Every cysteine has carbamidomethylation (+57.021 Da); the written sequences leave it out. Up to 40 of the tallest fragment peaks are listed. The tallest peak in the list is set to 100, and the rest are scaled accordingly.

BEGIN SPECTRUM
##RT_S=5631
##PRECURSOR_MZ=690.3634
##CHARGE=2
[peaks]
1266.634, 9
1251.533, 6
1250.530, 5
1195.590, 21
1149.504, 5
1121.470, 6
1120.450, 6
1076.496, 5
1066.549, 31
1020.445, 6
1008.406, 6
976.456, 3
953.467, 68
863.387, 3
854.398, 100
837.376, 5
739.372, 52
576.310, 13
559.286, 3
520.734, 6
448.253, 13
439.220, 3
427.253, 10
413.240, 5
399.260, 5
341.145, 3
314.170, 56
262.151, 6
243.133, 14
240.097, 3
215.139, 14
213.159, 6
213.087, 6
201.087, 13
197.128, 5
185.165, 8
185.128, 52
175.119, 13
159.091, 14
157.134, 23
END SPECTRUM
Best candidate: LAELVDYQSVSR
Est. probability: 0.99
Other possibilities: none in contention
Modified residues: none | Monoisotopic mass: 1378.7092 Da | Mass error: +2.2 ppm | Organism: Bdellovibrio bacteriovorus | Order not fixed by the main ion series: S9-V10
Labelled peaks: 157.134 (a2), 175.119 (y1), 185.128 (b2), 185.165 (internal-LV-CO), 201.087 (internal-AE), 213.159 (internal-LV), 215.139 (internal-EL-CO), 243.133 (internal-EL), 262.151 (y2), 314.170 (b3), 399.260 (a4), 413.240 (internal-AELV), 427.253 (b4), 448.253 (y4), 559.286 (y5-NH3), 576.310 (y5), 739.372 (y6), 837.376 (y7-NH3), 854.398 (y7), 953.467 (y8), 1066.549 (y9), 1195.590 (y10), 1266.634 (y11)

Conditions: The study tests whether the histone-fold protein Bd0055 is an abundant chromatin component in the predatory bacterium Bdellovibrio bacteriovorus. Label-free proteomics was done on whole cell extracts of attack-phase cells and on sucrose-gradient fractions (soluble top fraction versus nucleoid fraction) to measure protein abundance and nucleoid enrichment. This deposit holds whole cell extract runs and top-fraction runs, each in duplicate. The sample: organism: Bdellovibrio bacteriovorus; material: cells; extract: whole cell extract; method: Q Exactive, HCD, 120 min gradient. The digestion used trypsin. The peptide ions were fragmented by HCD.